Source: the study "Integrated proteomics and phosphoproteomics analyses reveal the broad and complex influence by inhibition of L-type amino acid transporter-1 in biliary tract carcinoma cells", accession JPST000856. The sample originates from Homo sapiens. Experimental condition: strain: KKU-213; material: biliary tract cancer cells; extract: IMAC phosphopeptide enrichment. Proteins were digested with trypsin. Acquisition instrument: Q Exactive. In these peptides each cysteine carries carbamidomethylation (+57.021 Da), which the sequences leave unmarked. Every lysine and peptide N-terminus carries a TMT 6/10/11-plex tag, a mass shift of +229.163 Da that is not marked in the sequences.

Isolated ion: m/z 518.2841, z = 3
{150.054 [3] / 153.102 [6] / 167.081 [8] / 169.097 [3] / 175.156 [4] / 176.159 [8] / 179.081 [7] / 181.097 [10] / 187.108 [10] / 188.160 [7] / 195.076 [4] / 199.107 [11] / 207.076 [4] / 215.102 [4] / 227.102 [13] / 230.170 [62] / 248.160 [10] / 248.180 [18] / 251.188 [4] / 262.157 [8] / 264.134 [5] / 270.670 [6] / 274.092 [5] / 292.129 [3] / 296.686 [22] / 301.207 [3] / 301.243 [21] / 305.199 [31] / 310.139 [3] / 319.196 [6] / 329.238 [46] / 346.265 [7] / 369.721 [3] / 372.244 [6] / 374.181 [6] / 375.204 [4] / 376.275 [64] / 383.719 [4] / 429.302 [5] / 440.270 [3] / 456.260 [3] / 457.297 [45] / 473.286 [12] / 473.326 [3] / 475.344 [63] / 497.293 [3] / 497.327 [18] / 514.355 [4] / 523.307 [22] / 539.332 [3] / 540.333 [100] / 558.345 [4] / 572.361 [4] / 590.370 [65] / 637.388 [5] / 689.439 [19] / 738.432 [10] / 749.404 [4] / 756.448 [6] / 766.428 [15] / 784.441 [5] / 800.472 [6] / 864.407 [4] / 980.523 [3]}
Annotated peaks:
- y1 +K, 376.28
- y2 +V, 475.34
- y3 +D, 590.37
- y4 +V, 689.44
- b1 +V, 329.24
- b2 +Q, 457.30
- b5 +T[+79.9663]PE, 864.41
- y3-18, 572.36
- y5-18, 800.47
- b2-17, 440.27
- b3-98, 540.33
- b4-98, 637.39
- b5-98, 766.43
- b7-98, 980.52
- a1, 301.24
- a2, 429.30
- internal-VD-28, 187.11
- internal-PE-28, 199.11
- internal-VD, 215.10
- internal-PE, 227.10
- whole tag, 230.17
Proposed peptides: {"VQT[+79.9663]PEVDVK": "firm"}
PTMs: phosphorylation on T3 | Calculated monoisotopic mass: 1551.8315 Da | Mass error: -0.7 ppm | Cleavages seen: 6 of 8 | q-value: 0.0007 | Observed mass: 1551.830 Da